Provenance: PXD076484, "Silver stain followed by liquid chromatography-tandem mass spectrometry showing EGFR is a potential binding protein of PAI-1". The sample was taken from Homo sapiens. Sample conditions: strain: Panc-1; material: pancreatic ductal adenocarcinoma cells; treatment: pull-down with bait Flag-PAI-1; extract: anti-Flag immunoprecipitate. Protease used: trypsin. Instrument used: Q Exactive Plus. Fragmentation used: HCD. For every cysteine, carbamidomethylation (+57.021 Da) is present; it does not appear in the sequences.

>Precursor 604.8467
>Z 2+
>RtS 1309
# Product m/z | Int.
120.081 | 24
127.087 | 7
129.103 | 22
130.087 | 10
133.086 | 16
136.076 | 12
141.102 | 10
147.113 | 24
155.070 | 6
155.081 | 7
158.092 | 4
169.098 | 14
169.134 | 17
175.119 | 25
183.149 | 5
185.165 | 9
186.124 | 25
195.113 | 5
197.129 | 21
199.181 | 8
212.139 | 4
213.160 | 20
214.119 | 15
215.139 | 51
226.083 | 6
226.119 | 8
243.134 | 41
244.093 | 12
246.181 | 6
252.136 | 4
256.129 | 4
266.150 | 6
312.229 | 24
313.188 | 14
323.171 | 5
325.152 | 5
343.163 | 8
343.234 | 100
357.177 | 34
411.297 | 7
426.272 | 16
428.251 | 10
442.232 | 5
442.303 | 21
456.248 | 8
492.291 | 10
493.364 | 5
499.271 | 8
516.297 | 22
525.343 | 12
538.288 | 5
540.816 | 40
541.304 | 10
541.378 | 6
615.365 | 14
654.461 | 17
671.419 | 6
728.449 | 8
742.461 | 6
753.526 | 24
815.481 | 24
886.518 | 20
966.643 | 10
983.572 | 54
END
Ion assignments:
| m/z | ion |
|---|---|
| 158.092 | y1-NH3 |
| 175.119 | y1 |
| 226.119 | b3 |
| 252.136 | int(GPP) |
| 256.129 | int(PAS) |
| 266.150 | int(PPA) |
| 323.171 | b4 |
| 492.291 | y9++ |
| 499.271 | y4-NH3 |
| 516.297 | y4 |
| 540.816 | y10++ |
| 615.365 | y5 |
| 728.449 | y6 |
| 815.481 | y7 |
| 886.518 | y8 |
| 983.572 | y9 |
Hits:
- AGPPASIVPLMR - 99%
Modified residues: none
Chemical formula: C54H93N15O14S
Mass error: +3.4 ppm
Matched intensity: 25%
Organism: Homo sapiens
Likely interfering peptide: IENVVLVVPVK [z=2] - y1 147.113, b2 243.134, y2 246.181, y3 343.234, b3 357.177, y4 442.303, b4 456.248, y7 753.526